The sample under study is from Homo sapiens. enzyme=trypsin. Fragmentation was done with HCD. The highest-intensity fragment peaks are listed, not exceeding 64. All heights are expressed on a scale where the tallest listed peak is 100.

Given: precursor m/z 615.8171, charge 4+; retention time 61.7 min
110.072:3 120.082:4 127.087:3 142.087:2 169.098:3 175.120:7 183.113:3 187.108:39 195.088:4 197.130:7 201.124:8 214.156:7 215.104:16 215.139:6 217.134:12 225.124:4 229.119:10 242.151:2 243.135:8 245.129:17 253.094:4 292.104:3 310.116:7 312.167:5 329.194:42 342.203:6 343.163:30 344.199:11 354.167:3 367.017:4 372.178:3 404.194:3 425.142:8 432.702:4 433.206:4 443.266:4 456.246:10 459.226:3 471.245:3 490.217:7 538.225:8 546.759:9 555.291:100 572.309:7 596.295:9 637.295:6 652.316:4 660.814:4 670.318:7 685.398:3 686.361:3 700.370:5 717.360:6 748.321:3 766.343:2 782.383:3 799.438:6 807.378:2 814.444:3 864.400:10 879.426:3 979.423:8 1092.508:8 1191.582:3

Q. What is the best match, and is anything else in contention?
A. DVQIPFVVELEVLDGHDPEPGR - very high

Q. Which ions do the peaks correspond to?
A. 175.120 y1 | 329.194 y3 | 555.291 y5 | 670.318 y6 | 807.378 y7 | 404.194 y7^2 | 864.400 y8 | 432.702 y8^2 | 979.423 y9 | 490.217 y9^2 | 1092.508 y10 | 546.759 y10^2 | 1191.582 y11 | 596.295 y11^2 | 660.814 y12^2 | 717.360 y13^2 | 215.104 b2 | 343.163 b3 | 456.246 b4 | 700.370 b6 | 799.438 b7 | 312.167 y3-NH3 | 187.108 a2 | 195.088 int. GH | 201.124 int. VE-CO | 214.156 int. QI-CO | 215.139 int. EL-CO | 217.134 int. PF-CO | 225.124 int. EL-H2O | 229.119 int. VE | 242.151 int. QI | 243.135 int. EL | 245.129 int. PF | 253.094 int. HD | 310.116 int. DGH | 342.203 int. VEL | 344.199 int. PFV | 354.167 int. ELE-H2O | 372.178 int. ELE | 425.142 int. DGHD | 443.266 int. PFVV | 471.245 int. VELE | 572.309 int. PFVVE | 685.398 int. PFVVEL | 110.072 immonium H | 120.082 immonium F | 433.206 y8^2 iso1

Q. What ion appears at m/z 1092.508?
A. m/z 1092.508 is due to y10, that is, the last 10 residues (LDGHDPEPGR), charge 1+.

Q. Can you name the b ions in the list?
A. b2, b3, b4, b6 and b7.

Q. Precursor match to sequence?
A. We calculate m/z 615.8156, so the error is +2.5 ppm.

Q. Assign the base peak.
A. m/z 555.291, ion y5, the last 5 residues (PEPGR), charge 1+.